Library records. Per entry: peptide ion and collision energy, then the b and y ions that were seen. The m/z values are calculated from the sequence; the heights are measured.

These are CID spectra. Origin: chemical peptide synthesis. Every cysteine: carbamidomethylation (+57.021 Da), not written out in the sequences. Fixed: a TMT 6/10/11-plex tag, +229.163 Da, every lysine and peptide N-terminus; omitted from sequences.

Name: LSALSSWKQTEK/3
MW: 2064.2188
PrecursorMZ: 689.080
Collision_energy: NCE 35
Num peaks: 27
343.254 15 b1
376.276 22 y1
430.286 11 b2
501.323 16 b3
505.318 10 y2
546.345 13 y5++
606.366 20 y3
614.407 17 b4
639.385 11 y6++
666.408 35 b8++
682.901 10 y7++
701.440 9 b5
726.417 28 y8++
730.437 23 b9++
734.425 18 y4
780.961 12 b10++
782.959 23 y9++
788.472 7 b6
818.477 23 y10++
845.482 38 b11++
861.993 100 y11++
974.551 4 b7
1091.682 5 y5
1277.762 2 y6
1331.809 1 b8
1364.794 1 y7
1451.826 1 y8

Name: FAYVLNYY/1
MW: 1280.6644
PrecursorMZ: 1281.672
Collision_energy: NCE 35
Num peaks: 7
377.239 6 b1
448.276 18 b2
611.339 52 b3
710.407 70 b4
823.492 59 b5
937.534 83 b6
1100.598 100 b7

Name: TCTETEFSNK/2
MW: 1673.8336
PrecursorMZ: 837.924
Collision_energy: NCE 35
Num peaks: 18
331.218 18 b1
376.276 24 y1
490.319 21 y2
491.249 16 b2
577.351 49 y3
592.296 15 b3
721.339 57 b4
724.419 100 y4
822.386 26 b5
853.462 18 y5
951.429 72 b6
954.509 57 y6
1083.552 26 y7
1098.497 30 b7
1184.600 30 y8
1185.530 31 b8
1299.572 24 b9
1344.630 26 y9

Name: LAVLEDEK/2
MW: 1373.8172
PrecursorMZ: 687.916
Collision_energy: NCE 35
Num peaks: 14
343.254 29 b1
376.276 19 y1
414.291 40 b2
505.318 100 y2
513.360 49 b3
620.345 27 y3
626.444 23 b4
749.388 25 y4
755.486 24 b5
862.472 47 y5
870.513 84 b6
961.540 25 y6
999.556 14 b7
1032.578 38 y7